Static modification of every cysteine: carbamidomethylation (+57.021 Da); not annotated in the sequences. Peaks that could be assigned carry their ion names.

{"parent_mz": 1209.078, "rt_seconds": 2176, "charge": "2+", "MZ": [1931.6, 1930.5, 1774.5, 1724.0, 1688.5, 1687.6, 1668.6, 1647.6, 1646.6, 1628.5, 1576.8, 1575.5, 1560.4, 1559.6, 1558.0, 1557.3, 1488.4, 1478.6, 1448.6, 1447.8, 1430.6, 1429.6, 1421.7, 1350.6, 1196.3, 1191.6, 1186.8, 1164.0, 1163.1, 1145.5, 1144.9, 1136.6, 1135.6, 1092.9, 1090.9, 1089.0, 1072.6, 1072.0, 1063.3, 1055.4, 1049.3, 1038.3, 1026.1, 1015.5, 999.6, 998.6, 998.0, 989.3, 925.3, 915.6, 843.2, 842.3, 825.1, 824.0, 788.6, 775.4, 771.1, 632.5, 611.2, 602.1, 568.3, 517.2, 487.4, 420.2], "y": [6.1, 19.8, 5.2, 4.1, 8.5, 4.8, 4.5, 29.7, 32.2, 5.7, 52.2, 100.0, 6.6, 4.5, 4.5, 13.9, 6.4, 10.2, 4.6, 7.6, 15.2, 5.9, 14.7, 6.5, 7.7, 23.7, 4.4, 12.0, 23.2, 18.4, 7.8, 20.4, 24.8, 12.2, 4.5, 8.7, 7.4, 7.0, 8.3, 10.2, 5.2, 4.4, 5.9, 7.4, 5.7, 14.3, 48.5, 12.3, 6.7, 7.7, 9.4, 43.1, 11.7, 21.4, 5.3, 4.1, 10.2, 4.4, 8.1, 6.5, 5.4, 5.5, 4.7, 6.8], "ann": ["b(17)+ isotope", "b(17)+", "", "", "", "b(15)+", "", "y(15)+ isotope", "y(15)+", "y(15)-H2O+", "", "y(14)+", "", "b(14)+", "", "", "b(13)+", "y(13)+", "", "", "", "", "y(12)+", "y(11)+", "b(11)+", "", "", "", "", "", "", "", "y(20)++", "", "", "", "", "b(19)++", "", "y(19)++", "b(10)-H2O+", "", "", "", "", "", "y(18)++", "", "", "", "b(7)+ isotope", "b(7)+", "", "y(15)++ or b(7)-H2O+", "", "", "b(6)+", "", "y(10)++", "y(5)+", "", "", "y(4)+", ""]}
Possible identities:
1) FCDYGKAPGAEEYAQQDVLKK 99%
PTMs: only the fixed ones
Calculated mass: 2416.1369 Da
Matched intensity: 53%
Source protein: 2',3'-cyclic-nucleotide 3'-phosphodiesterase (CNP, P09543)

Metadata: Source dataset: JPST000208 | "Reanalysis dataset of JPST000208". Organism(s): Homo sapiens. Sample conditions: material: cultured cells; health: colorectal cancer; mixed cell lines: SW480 (non-metastatic) and SW620 (metastatic). The protein sample was treated with trypsin for digestion. MS used: LTQ Orbitrap Velos. Fragment m/z values are accurate only to about 0.5.